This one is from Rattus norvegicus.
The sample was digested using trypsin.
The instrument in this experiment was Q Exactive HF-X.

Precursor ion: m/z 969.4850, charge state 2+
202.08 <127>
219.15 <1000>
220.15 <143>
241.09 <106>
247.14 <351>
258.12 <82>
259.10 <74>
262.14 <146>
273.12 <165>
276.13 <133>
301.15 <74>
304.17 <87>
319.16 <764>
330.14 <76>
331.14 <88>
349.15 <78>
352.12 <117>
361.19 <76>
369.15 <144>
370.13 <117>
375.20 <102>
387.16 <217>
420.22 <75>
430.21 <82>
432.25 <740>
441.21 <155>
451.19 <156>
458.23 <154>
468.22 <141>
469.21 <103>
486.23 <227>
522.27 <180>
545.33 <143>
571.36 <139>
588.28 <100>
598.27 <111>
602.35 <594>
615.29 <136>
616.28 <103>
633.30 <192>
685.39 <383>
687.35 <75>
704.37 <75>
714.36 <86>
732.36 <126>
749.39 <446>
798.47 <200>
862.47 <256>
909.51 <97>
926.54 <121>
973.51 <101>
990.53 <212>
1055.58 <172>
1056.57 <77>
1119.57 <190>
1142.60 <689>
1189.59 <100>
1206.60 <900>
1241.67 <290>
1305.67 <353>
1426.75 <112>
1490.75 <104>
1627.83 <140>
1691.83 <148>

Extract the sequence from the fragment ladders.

The precursor has m/z 969.4850 and charge 2+, which gives a neutral mass of 1936.955 Da.

y series, C-terminal residue first, counted from water plus a proton (19.018):
y2 262.14: +243.12 = a gap that may be D + K, or R + S (this step gives no order)
y3 319.16: +57.02 = G
y4 432.25: +113.09 = L/I
y5 545.33: +113.08 = L/I
y6 602.35: +57.02 = G
y7 749.39: +147.04 = M(+15.99)
y8 862.47: +113.08 = L/I
y9 990.53: +128.06 = Q
y10 1119.57: +129.04 = E
y11 1206.60: +87.03 = S
y12 1305.67: +99.07 = V
y14 1490.75: +185.08 = a gap that may be A + N, or G + Q (this step gives no order)
y 1691.83: +201.08 = a gap that may be N + S (this step gives no order)
Whole peptide (MH+) minus the last y ion: 246.13 = a gap that may be F + V (this step gives no order)

b ladder from the N-terminus, baseline proton = 1.007:
b2 247.14: +246.13 = a gap that may be F + V (this step gives no order)
b3 304.17: +57.03 = G
b4 361.19: +57.02 = G
b 633.30: +272.11 = a gap, not read here
b 732.36: +99.06 = V
b 1189.59: +457.23 = a gap, not read here

Joining the ladders at b 361.19 and y 1490.75: 87.03 = S

These steps get as far as [246.13]GGS[185.08]VSEQLM(ox)GLLG[243.12], leaving the gaps open. Read L as L or I.

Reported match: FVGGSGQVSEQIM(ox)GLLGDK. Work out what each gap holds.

246.13 = FV (calculated 246.137)
185.08 = GQ (calculated 185.080)
243.12 = DK (calculated 243.122)
Calculated mass 1936.956 Da; observed 1936.955 Da.

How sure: 0.99
Fragment ions: y2 = 262.14 | y3 = 319.16 | y4 = 432.25 | y5 = 545.33 | y6 = 602.35 | y7 = 749.39 | y8 = 862.47 | y9 = 990.53 | y10 = 1119.57 | y11 = 1206.60 | y12 = 1305.67 | y14 = 1490.75 | y17 = 1691.83 | b2 = 247.14 | b3 = 304.17 | b4 = 361.19 | b7 = 633.30 | b8 = 732.36 | b12 = 1189.59 | y3-H2O = 301.15 | y7-CH4SO = 685.39 | y8-CH4SO = 798.47 | y9-NH3 = 973.51 | y10-CH4SO = 1055.58 | y11-CH4SO = 1142.60 | y12-CH4SO = 1241.67 | y14-CH4SO = 1426.75 | y17-CH4SO = 1627.83 | b5-H2O = 430.21 | b7-H2O = 615.29 | b7-NH3 = 616.28 | b8-H2O = 714.36 | a2 = 219.15 | a8 = 704.37 | int(SGQ) = 273.12 | int(GSGQ) = 330.14